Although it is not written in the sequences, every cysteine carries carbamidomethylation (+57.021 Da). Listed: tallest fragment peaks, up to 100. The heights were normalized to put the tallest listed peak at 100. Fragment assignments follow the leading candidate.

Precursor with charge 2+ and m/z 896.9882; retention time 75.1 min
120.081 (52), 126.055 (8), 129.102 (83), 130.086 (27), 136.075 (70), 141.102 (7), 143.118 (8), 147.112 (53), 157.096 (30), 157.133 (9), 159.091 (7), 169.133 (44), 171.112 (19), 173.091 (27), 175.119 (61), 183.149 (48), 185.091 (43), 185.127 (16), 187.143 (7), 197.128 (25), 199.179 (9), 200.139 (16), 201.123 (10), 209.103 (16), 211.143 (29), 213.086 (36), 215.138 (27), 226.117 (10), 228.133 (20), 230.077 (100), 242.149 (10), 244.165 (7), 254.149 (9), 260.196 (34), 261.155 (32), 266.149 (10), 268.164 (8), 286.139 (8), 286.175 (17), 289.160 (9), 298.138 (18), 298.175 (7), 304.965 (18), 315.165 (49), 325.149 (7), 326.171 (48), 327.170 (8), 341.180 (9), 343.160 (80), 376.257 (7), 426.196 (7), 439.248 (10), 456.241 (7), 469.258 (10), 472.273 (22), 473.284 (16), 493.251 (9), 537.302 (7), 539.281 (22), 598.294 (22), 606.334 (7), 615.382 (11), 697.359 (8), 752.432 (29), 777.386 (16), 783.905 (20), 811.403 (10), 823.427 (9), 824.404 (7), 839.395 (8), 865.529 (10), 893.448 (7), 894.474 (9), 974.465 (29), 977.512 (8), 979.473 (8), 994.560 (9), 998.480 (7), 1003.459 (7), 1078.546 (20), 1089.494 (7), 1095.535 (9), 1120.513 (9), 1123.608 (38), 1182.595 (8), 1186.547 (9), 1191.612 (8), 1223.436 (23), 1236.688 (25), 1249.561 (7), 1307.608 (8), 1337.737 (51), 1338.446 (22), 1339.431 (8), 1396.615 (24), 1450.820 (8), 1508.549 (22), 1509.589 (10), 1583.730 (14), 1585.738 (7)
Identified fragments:
  129.102 y1-H2O
  130.086 y1-NH3
  147.112 y1
  228.133 internal GGL
  230.077 b3
  260.196 y2
  315.165 a4
  325.149 b4-H2O
  343.160 b4
  456.241 b5
  493.251 internal HQQV
  539.281 b6-H2O
  615.382 y5
  752.432 y6
  865.529 y7
  994.560 y8
  1123.608 y9
  1236.688 y10
  1337.737 y11
  1450.820 y12
Leading candidate: N[Deamidated]GGLITLEELHQQVLK (probable, 95%)
Monoisotopic mass: 1791.9731 Da
Precursor mass error: -6.3 ppm
Measured neutral mass: 1791.962 Da
Stretches of unproven order: N1-G3, Q12-V14

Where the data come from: Origin (species): Mus musculus. For digestion, trypsin was used. The fragmentation method was HCD, and the measurements were made on Q Exactive HF.